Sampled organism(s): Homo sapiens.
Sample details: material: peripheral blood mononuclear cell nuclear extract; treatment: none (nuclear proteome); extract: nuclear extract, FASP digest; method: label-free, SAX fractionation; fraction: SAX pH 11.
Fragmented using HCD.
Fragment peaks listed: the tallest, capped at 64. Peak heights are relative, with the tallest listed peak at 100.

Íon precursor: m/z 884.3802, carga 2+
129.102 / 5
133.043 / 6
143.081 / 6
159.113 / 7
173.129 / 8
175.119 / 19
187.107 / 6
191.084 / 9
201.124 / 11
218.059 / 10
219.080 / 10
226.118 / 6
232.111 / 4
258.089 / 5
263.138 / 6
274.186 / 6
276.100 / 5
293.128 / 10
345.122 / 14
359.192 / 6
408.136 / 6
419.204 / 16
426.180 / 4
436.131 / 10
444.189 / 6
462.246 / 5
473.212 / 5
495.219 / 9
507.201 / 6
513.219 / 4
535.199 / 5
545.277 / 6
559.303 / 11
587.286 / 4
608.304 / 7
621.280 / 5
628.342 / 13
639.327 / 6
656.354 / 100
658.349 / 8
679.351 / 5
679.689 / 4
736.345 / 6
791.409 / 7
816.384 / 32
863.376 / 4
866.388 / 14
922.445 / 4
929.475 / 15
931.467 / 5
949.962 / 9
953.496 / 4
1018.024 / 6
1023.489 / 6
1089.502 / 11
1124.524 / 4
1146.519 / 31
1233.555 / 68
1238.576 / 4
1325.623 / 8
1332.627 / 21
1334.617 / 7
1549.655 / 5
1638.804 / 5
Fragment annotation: 175.119 -> y(1) +R, 274.186 -> y(2) +V, 462.246 -> y(4) +GM, 559.303 -> y(5) +P, 656.354 -> y(6) +P, 816.384 -> y(7) +C[Carbamidomethyl], 929.475 -> y(8) +L, 1089.502 -> y(9) +C[Carbamidomethyl], 1146.519 -> y(10) +G, 1233.555 -> y(11) +S, 1332.627 -> y(12) +V, 1549.655 -> y(14) +GC[Carbamidomethyl], 219.080 -> b(2) +SM, 276.100 -> b(3) +G, 436.131 -> b(4) +C[Carbamidomethyl], 535.199 -> b(5) +V, 639.327 -> y(6)-NH3, 258.089 -> b(3)-H2O, 191.084 -> a(2), 408.136 -> a(4), 507.201 -> a(5), 159.113 -> internal VS-CO, 187.107 -> internal VS, 218.059 -> internal GC[Carbamidomethyl], 133.043 -> imm. C(cam)
ID: SMGC[Carbamidomethyl]VSGC[Carbamidomethyl]LC[Carbamidomethyl]PPGMVR (confidence 99%)
Mods: carbamidomethylation on C4, carbamidomethylation on C8 and carbamidomethylation on C10
Explained intensity: 61%
Bond coverage: 13 of 15
Neutral mass: 1766.746 Da
Residues the ladder does not order: S1-M2, G13-M14